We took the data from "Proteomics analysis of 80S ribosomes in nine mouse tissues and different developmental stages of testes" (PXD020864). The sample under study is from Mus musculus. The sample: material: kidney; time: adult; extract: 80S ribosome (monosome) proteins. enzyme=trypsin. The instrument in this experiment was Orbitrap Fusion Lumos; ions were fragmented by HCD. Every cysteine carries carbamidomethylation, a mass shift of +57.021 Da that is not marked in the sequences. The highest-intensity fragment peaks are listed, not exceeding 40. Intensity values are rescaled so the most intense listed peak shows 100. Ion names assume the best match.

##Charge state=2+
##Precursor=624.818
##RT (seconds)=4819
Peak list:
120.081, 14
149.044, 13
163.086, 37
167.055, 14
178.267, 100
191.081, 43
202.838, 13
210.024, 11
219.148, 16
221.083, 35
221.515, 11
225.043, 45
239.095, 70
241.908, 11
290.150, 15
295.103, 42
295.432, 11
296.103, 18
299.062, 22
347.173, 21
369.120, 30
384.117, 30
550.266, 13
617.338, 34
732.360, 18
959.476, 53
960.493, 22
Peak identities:
m/z 617.34: y5
m/z 732.36: y6 +D
m/z 959.48: y9 +GAV
m/z 191.08: b1 +[Carbamyl]-F
m/z 290.15: b2 +V
m/z 347.17: b3 +G
m/z 163.09: a1
m/z 120.08: immonium F
Interpretation: [Carbamyl]-FVGAVDPIMEK
Certainty: 0.85
Competing matches: anything else (0.15)
Modified residues: carbamylation on the N-terminus
Molecular formula: C56H89N13O17S
Calculated monoisotopic mass: 1247.6220 Da
Explained intensity: 31%
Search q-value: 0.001
Protein: Argininosuccinate lyase (Asl, Q91YI0)
Position in protein: 13-23
Species: Mus musculus
Observed mass: 1247.621 Da